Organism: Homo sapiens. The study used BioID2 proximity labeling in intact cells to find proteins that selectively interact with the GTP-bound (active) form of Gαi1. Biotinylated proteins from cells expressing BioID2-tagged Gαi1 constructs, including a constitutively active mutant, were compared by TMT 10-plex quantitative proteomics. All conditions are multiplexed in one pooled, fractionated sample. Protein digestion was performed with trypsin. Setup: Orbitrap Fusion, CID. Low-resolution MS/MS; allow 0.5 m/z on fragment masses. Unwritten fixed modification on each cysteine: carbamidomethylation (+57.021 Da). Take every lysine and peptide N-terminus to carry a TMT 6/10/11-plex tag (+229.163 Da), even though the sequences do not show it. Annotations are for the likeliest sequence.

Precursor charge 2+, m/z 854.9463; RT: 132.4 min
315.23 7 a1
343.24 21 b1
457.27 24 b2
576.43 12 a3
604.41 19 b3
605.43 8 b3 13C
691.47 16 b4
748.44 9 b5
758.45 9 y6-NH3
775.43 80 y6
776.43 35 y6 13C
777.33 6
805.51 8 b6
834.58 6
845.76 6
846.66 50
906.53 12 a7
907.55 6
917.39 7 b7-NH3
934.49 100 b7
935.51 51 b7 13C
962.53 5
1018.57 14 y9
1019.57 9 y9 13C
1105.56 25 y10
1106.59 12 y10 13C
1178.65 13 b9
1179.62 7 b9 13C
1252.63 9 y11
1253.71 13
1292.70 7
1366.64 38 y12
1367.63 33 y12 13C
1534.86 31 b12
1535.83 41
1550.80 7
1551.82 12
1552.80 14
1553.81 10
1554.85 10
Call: INFSGGEPFLQDR
Estimated confidence: 0.99
Runners-up: nothing close
Precursor error: -0.2 ppm
Explained intensity: 76%
Bonds covered: 9 of 12
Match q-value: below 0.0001
Protein: S-adenosylmethionine-dependent nucleotide dehydratase RSAD2 (RSAD2, Q8WXG1)
Residues: 120-132